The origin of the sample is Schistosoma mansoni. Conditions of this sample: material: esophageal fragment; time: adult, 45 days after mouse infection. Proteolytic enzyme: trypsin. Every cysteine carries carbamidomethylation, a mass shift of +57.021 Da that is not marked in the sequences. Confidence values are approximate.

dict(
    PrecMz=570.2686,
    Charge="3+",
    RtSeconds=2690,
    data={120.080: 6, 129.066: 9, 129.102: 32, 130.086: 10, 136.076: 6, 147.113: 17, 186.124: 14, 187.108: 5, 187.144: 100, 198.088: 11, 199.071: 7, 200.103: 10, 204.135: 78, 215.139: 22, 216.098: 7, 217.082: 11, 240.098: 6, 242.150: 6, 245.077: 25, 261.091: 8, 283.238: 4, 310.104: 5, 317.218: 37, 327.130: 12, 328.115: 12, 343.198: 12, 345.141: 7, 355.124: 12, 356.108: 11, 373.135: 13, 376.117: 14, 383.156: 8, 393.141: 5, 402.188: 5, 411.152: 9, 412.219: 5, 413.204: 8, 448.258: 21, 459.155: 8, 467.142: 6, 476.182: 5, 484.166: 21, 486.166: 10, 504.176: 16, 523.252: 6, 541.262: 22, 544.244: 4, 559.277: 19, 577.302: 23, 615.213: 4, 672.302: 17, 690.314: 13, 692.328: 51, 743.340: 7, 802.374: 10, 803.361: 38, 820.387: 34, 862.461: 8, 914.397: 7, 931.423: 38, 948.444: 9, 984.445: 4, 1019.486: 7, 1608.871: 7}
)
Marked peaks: y(1) = 147.113 | y(2) = 204.135 | y(3) = 317.218 | y(4) = 448.258 | y(5) = 577.302 | y(6) = 692.328 | y(7) = 820.387 | y(8) = 948.444 | y(9) = 1019.486 | b(2) = 215.139 | b(3) = 343.198 | b(5) = 559.277 | b(6) = 690.314 | y(1)-H2O = 129.102 | y(1)-NH3 = 130.086 | y(2)-H2O = 186.124 | y(2)-NH3 = 187.108 | y(7)-H2O = 802.374 | y(7)-NH3 = 803.361 | y(7)-NH3++ = 402.188 | y(8)-NH3 = 931.423 | b(4)-H2O = 412.219 | b(4)-NH3 = 413.204 | b(5)-H2O = 541.262 | b(6)-H2O = 672.302 | b(7)-H2O = 743.340 | a(2) = 187.144 | int(QS-H2O) = 198.088 | int(SE-H2O) = 199.071 | int(AQ) = 200.103 | int(QS) = 216.098 | int(SE) = 217.082 | int(LQ) = 242.150 | int(DE) = 245.077 | int(EM) = 261.091 | int(QSE-H2O) = 327.130 | int(QSE) = 345.141 | int(QDE-H2O) = 355.124 | int(QDE) = 373.135 | int(DEM) = 376.117 | int(QSEM) = 476.182 | int(QDEM) = 504.176
Ranked matches: {"TLQSEMAQQDEMIGK": "confident"}
Molecular formula: C69H117N19O27S2
Theoretical neutral mass: 1707.7808 Da
Bond coverage: 12 of 14
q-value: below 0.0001
Measured neutral mass: 1707.784 Da
Order not shown by the fragments: T1-L2, S4-E5